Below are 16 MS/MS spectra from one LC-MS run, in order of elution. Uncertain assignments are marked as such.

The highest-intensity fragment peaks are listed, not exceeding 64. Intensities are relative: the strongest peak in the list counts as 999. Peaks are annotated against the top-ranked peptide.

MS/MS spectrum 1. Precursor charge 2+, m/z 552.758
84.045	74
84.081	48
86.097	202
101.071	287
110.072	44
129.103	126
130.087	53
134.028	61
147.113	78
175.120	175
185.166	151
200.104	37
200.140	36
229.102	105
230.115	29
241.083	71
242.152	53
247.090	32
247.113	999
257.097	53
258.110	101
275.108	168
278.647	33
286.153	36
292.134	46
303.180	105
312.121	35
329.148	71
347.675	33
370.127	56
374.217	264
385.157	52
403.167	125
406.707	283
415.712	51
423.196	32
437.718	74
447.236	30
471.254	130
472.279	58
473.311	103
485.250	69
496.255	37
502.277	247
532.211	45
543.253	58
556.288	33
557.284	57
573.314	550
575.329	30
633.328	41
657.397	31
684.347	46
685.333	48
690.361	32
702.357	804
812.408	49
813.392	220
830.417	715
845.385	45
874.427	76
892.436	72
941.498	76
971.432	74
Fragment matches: -
Leading candidate: unassigned

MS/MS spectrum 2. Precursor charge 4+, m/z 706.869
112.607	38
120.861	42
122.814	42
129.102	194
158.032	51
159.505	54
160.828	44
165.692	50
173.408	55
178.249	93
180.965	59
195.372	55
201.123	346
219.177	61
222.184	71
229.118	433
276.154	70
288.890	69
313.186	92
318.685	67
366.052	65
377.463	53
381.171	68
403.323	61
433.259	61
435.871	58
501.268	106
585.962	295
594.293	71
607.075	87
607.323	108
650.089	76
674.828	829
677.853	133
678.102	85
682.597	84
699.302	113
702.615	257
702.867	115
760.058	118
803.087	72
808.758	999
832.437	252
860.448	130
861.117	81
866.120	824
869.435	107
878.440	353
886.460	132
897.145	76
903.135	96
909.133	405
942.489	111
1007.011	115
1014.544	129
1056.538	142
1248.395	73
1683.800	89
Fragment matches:
- y2, 276.154
- y4, 501.268
- y7, 886.460
- y15²⁺, 878.440
- y15³⁺, 585.962
- y16²⁺, 942.489
- y17²⁺, 1007.011
- y18²⁺, 1056.538
- y21³⁺, 808.758
- y22³⁺, 832.437
- y23³⁺, 866.120
- y24³⁺, 909.133
- b2, 229.118
- y1-H2O, 129.102
- y7-NH3, 869.435
- a2, 201.123
- prec-NH3⁴⁺, 702.615
- internal PSK, 313.186
- prec-NH3⁴⁺+i, 702.867
Leading candidate: VETAPSKVEKPVEAESEKQEKPQEK (high, 99%)
Monoisotopic mass: 2823.4502 Da; Share of listed intensity explained: 59%; Bonds covered: 11 of 24; Taxon: Prevotella intermedia

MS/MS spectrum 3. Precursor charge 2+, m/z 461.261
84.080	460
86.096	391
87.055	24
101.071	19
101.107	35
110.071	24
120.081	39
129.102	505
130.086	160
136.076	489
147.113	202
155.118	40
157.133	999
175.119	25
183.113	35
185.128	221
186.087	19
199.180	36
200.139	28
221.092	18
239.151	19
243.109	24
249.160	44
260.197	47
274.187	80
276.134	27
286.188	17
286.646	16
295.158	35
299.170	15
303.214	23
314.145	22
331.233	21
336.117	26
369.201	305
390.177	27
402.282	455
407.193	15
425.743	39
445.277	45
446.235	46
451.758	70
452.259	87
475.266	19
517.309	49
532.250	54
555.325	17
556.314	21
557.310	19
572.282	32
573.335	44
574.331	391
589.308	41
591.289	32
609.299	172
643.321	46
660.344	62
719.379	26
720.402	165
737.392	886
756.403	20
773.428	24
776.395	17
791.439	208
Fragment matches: -
Leading candidate: unassigned

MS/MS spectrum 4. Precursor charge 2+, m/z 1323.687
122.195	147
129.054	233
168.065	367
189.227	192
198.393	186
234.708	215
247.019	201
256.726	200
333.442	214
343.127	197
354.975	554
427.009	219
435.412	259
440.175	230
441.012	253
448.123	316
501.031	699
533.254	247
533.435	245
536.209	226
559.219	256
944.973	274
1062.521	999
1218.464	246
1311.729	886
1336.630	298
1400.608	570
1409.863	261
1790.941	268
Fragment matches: -
Leading candidate: no confident match

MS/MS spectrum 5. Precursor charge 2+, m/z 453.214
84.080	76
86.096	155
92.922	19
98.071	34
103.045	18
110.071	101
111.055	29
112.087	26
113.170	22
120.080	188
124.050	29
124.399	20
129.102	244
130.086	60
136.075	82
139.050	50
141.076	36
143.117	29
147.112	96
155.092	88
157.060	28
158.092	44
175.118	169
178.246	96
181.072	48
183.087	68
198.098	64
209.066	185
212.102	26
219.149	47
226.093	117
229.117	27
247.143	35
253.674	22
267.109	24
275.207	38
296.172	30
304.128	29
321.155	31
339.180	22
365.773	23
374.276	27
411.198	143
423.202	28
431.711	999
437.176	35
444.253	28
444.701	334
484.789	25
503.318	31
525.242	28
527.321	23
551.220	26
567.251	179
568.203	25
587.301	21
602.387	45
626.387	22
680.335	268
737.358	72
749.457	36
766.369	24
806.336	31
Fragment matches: -
Leading candidate: no reliable match

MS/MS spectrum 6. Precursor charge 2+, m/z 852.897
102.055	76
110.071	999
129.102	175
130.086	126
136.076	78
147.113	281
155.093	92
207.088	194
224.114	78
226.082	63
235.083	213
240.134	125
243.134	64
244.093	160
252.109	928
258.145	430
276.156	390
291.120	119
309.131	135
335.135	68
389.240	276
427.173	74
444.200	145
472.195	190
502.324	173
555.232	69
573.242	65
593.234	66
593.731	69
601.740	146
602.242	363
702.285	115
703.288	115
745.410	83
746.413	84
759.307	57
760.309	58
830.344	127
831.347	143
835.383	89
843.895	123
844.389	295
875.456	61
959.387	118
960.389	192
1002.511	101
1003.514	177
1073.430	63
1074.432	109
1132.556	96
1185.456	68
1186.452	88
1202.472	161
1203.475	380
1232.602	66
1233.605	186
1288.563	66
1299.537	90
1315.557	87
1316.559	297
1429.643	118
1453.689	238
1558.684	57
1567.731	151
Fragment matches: -
Leading candidate: no confident match
Several fragments fit a peptide of similar m/z: HNGYTEGAENELIEK (2+, m/z 852.39): y1 147.113, b2 252.109, y2 276.156, b3 309.131, y3 389.240, b4 472.195, y4 502.324, b5 573.242, b6 702.285, y6 745.410, b7 759.307, b8 830.344, b9 959.387, y9 1002.511, b10 1073.430, b11 1202.472, y11 1232.602, b12 1315.557

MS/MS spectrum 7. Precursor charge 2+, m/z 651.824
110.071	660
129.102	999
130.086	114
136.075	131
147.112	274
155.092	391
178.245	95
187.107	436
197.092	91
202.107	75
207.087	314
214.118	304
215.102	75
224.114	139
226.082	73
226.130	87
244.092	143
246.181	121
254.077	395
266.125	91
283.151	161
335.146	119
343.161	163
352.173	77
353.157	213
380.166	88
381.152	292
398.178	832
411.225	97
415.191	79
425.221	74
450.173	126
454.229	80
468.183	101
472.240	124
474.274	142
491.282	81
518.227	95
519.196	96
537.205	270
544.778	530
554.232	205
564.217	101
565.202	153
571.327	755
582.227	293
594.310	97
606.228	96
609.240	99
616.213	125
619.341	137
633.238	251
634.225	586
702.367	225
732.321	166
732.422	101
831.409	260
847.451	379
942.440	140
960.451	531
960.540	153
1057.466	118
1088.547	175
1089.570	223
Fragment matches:
- y1, 147.112
- y2, 246.181
- y4, 474.274
- y5, 571.327
- y6, 702.367
- y7, 831.409
- y8, 960.451
- y9, 1088.547
- y9²⁺, 544.778
- y10²⁺, 594.310
- b2, 215.102
- b4, 472.240
- b6, 732.321
- b7²⁺, 415.191
- b9, 1057.466
- y1-H2O, 129.102
- y1-NH3, 130.086
- y8-H2O, 942.440
- b2-H2O, 197.092
- b4-H2O, 454.229
- a2, 187.107
- internal PPMV, 425.221
- internal KEEM, 518.227
Leading candidate: DVKEEMPPMVK (high, 99%)
Monoisotopic mass: 1301.6359 Da; Share of listed intensity explained: 40%; Bonds covered: 9 of 10
Probably mixed in: VNELDIQTTAAK (2+, m/z 651.85): b2 214.118, b3 343.161, y5 491.282, y6 619.341, y7 732.422, y8 847.451, y9 960.540, y10 1089.570

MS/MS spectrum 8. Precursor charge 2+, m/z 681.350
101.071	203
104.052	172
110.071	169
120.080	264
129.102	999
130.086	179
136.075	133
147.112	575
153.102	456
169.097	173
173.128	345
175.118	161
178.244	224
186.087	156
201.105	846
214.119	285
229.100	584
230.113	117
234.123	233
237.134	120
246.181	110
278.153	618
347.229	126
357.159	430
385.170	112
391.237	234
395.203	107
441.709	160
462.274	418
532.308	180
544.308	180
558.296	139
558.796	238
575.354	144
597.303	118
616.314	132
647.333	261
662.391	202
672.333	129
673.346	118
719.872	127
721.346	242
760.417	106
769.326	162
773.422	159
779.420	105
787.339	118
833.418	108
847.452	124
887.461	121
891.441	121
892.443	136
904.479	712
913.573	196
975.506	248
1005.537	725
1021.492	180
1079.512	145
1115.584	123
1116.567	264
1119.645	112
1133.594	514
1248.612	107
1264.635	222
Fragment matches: -
Leading candidate: no reliable match

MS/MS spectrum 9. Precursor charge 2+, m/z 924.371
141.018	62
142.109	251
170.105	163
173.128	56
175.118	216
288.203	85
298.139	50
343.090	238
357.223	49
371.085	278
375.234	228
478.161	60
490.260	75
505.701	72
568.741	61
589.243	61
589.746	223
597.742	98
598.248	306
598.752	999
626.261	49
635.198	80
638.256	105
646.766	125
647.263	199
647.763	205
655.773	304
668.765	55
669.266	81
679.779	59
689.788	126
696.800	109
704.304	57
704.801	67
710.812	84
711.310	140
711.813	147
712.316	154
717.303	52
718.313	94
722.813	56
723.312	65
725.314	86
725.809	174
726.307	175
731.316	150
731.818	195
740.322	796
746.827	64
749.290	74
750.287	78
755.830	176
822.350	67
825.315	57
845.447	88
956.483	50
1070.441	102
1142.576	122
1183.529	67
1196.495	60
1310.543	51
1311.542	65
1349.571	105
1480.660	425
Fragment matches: -
Leading candidate: no confident match

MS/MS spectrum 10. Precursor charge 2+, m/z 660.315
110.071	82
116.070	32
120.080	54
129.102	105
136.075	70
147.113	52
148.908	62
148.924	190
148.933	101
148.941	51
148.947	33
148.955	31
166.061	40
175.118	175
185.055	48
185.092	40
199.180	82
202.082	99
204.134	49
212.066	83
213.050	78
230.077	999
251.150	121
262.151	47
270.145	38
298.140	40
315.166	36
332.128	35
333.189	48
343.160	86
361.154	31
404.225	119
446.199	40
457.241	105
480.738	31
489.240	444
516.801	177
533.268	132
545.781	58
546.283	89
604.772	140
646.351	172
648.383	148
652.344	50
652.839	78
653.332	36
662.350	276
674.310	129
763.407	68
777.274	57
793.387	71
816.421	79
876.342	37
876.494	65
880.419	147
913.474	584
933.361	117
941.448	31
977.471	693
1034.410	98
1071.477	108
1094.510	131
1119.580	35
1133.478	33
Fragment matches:
- y1, 175.118
- y2, 262.151
- y3, 333.189
- y4, 404.225
- y5, 533.268
- y6, 646.351
- y7, 793.387
- y8, 880.419
- y9, 977.471
- y9²⁺, 489.240
- y10²⁺, 545.781
- b2, 230.077
- b3, 343.160
- y8-CH4SO, 816.421
- y9-CH4SO, 913.474
- y9-CH4SO²⁺, 457.241
- b2-H2O, 212.066
- b2-NH3, 213.050
- a2, 202.082
- a3, 315.166
- internal PS, 185.092
- internal PSM[Oxidation], 332.128
Leading candidate: DNLPSM[Oxidation]LEAASR (high, 99%)
Monoisotopic mass: 1318.6187 Da; Share of listed intensity explained: 57%; Bonds covered: 10 of 11

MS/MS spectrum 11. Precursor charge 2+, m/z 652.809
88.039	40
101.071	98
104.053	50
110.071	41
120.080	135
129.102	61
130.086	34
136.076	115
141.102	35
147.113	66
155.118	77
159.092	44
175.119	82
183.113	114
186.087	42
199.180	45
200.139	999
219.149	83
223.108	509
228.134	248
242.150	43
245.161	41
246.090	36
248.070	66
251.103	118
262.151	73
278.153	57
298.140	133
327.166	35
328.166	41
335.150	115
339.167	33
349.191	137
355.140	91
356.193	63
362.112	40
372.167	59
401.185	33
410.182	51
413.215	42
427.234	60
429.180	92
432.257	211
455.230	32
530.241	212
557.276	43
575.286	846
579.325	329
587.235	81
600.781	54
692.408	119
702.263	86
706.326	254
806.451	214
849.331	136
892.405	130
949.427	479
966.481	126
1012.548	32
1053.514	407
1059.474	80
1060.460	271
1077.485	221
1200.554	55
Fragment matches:
- y1, 147.113
- y2, 278.153
- y3, 349.191
- y5, 575.286
- y6, 706.326
- y7, 892.405
- y8, 949.427
- y9, 1077.485
- b2, 228.134
- b3, 356.193
- b4, 413.215
- y1-H2O, 129.102
- y1-NH3, 130.086
- y5-H2O, 557.276
- y9-H2O, 1059.474
- y9-NH3, 1060.460
- y9-H2O²⁺, 530.241
- b3-NH3, 339.167
- a2, 200.139
- internal QG, 186.087
- internal IQ, 242.150
- internal PEA, 298.140
- internal QGW, 372.167
- internal MPEA, 429.180
- Q immonium, 101.071
- M immonium, 104.053
- W immonium, 159.092
Leading candidate: NIQGWMPEAMK (high, 99%)
Monoisotopic mass: 1303.6053 Da; Share of listed intensity explained: 55%; Bonds covered: 8 of 10

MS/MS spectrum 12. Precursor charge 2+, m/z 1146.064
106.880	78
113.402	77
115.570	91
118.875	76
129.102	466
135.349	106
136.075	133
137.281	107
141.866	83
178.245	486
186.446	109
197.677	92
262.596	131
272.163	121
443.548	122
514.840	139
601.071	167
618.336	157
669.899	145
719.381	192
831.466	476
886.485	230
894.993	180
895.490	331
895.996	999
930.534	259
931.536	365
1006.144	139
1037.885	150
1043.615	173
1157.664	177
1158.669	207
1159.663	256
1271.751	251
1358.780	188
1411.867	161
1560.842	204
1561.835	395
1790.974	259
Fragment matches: -
Leading candidate: unidentified

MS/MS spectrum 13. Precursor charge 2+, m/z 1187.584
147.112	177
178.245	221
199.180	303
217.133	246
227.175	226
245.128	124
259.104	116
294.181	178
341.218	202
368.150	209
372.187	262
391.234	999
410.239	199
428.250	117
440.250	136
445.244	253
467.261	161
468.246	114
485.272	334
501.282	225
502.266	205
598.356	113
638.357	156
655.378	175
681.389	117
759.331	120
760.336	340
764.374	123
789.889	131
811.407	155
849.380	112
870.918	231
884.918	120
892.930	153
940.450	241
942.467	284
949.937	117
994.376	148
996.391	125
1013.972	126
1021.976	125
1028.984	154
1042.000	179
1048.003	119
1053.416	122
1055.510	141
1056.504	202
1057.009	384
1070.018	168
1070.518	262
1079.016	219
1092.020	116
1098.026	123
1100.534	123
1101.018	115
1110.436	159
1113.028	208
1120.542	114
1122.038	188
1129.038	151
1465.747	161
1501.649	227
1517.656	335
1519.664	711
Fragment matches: -
Leading candidate: no peptide assigned

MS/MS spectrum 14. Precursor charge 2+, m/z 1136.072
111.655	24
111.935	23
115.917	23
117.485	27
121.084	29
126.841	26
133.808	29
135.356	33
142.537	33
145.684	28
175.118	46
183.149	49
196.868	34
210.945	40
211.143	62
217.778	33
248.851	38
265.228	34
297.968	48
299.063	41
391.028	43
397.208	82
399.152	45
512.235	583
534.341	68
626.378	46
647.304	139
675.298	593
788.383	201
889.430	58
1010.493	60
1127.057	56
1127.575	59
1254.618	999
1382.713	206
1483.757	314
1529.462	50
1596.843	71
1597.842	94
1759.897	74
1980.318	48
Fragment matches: -
Leading candidate: unknown

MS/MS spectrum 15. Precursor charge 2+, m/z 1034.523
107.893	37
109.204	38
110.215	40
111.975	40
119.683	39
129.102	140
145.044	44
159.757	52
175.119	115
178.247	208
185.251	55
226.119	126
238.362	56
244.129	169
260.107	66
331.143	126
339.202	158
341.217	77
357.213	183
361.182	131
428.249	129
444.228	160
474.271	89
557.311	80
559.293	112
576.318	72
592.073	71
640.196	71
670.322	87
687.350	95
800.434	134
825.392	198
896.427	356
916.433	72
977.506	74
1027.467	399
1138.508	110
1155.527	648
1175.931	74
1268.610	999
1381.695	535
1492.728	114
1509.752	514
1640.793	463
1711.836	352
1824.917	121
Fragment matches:
- y1, 175.119
- y3, 361.182
- y4, 474.271
- y7, 825.392
- y8, 896.427
- y9, 1027.467
- y10, 1155.527
- y11, 1268.610
- y12, 1381.695
- y13, 1509.752
- y14, 1640.793
- y15, 1711.836
- y16, 1824.917
- b2, 244.129
- b3, 357.213
- b4, 428.249
- b5, 559.293
- b6, 687.350
- b7, 800.434
- y10-NH3, 1138.508
- y13-NH3, 1492.728
- b2-H2O, 226.119
- b3-H2O, 339.202
- b6-NH3, 670.322
- internal MQ, 260.107
- internal AMQ, 331.143
- internal LAMQ, 444.228
Leading candidate: DKLAMQIIQMAGMYLGER (high, 99%)
Monoisotopic mass: 2067.0315 Da; Share of listed intensity explained: 83%; Bonds covered: 13 of 17

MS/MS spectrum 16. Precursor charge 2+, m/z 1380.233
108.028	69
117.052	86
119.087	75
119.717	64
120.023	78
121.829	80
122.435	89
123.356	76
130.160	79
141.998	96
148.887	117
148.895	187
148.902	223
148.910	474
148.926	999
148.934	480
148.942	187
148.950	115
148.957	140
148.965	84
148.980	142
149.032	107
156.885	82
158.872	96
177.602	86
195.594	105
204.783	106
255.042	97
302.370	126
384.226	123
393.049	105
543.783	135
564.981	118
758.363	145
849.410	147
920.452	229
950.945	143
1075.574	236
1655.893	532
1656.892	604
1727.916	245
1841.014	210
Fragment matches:
- y9, 1075.574
- y15, 1655.893
- b9, 920.452
- y15+i, 1656.892
Leading candidate: AGIAIAEMYLAPLALADSVLTENEKR (low, 60%); or other (low, 40%)

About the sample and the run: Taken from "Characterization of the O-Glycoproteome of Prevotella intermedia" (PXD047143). Origin (species): Prevotella intermedia ATCC 25611 = DSM 20706. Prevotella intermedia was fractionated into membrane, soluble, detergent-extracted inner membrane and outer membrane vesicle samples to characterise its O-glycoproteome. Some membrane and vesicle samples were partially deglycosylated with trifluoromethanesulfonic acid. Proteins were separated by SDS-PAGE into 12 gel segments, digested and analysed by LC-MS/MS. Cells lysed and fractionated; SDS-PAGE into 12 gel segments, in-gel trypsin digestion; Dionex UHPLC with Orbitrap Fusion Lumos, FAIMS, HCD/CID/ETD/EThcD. Experimental condition: strain: ATCC 25611. Cleavage enzyme: trypsin. The instrument in this experiment was Orbitrap Fusion Lumos.